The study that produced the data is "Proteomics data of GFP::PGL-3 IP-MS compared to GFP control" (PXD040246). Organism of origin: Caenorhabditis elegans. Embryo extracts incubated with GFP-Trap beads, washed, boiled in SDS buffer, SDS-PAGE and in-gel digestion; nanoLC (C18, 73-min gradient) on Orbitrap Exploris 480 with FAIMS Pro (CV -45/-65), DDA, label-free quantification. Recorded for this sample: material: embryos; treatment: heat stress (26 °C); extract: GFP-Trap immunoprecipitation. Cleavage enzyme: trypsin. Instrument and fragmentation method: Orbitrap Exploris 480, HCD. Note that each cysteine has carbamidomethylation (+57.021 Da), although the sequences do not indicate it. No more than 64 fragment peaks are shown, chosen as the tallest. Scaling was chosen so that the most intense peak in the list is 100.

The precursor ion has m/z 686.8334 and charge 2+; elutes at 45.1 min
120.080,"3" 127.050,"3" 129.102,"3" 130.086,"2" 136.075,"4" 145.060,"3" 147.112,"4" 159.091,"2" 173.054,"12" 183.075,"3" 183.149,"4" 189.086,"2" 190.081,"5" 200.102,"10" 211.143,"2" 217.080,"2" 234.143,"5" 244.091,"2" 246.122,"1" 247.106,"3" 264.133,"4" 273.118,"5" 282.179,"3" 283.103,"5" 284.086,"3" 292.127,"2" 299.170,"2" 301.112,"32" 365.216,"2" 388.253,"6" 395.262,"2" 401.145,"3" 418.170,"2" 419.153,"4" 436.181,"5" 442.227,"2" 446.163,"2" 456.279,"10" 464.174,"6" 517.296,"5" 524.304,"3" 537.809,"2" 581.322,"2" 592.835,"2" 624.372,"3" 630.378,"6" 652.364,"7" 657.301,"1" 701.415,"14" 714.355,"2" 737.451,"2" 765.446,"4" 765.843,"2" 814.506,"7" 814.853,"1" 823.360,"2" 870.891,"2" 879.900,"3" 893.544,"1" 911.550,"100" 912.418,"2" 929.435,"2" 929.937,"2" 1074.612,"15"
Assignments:
- 147.112: y1 +K
- 365.216: y3 +FA
- 714.355: y5 +WY
- 217.080: b2 +SE
- 129.102: y1-18
- 130.086: y1-17
- 189.086: a2
- 120.080: F immonium
- 136.075: Y immonium
- 159.091: W immonium
Peptide matches:
  SEQSNLWYFAK (prob. 0.90)
Mods: none | Calculated mass: 1371.6459 Da | Cleavages seen: 4 of 10 | From protein: alpha-1,2-Mannosidase (mans-1, P90787) | Taxon: Caenorhabditis elegans | Residues the ladder does not order: S1-E2, Q3-L6, W7-Y8, F9-A10